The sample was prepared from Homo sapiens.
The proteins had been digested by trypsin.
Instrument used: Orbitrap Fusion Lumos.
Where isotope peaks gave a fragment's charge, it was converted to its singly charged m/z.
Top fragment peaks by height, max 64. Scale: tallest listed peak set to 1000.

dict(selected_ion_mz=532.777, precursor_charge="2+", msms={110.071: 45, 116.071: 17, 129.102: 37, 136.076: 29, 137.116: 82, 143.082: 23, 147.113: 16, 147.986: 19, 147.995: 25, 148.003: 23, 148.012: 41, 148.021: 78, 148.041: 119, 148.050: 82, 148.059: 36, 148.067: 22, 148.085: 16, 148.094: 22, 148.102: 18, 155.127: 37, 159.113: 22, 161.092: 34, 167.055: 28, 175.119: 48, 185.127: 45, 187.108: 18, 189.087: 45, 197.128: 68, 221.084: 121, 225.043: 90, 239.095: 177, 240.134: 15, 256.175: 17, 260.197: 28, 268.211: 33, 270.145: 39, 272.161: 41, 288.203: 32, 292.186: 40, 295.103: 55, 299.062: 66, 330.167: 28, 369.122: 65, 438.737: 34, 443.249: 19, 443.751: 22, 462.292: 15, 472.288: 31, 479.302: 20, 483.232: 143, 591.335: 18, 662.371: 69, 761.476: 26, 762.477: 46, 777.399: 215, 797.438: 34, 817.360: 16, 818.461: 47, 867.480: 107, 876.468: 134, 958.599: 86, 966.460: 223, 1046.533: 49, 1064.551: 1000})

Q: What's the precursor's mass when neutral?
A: 1063.539 Da [(m/z − 1.00728) × 2].

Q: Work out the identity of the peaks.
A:
- y1 +K[Label:13C(6)15N(2)], 155.127
- y2 +H, 292.186
- y4 +AV, 462.292
- y5 +E, 591.335
- y6 +A, 662.371
- y7 +D, 777.399
- y8 +V, 876.468
- y8²⁺, 438.737
- b2 +ST, 189.087
- y1-H2O, 137.116
- b3-H2O, 270.145
- a2, 161.092
- precursor, 1064.551
- imm. H, 110.071

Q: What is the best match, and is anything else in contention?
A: STVDAEAVHK[Label:13C(6)15N(2)]
Confidence: almost certain, 99%

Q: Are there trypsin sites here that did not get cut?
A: None were missed.

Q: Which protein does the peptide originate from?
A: DNA mismatch repair protein Msh6 (MSH6, P52701), residues 1343 to 1352.